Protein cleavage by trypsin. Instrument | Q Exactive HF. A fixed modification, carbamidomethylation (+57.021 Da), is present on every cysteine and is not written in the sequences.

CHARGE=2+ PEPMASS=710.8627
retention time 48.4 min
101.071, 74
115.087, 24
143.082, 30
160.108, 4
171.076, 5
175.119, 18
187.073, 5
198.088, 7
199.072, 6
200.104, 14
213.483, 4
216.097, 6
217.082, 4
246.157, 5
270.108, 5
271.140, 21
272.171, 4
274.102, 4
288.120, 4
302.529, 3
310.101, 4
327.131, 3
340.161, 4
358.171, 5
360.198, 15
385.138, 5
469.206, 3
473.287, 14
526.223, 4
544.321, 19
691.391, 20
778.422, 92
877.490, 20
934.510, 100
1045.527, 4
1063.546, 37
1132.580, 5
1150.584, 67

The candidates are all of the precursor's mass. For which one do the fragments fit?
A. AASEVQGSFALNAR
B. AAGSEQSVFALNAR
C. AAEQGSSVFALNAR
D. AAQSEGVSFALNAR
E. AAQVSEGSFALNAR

Choose D, AAQSEGVSFALNAR. Matched fragment ions of the b and y series: 8 for A, 9 for B, 8 for C, 14 for D and 10 for E.

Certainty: 0.99
Identified fragments: 101.071: imm(Q) | 115.087: a2 | 143.082: b2 | 175.119: y1 | 187.073: int. EG | 198.088: int. QS-H2O | 199.072: int. SE-H2O | 200.104: int. AQ | 216.097: int. QS | 217.082: int. SE | 246.157: y2 | 271.140: b3 | 274.102: int. SEG | 340.161: b4-H2O | 358.171: b4 | 360.198: y3 | 469.206: b5-H2O | 473.287: y4 | 526.223: b6-H2O | 544.321: y5 | 691.391: y6 | 778.422: y7 | 877.490: y8 | 934.510: y9 | 1063.546: y10 | 1132.580: y11-H2O | 1150.584: y11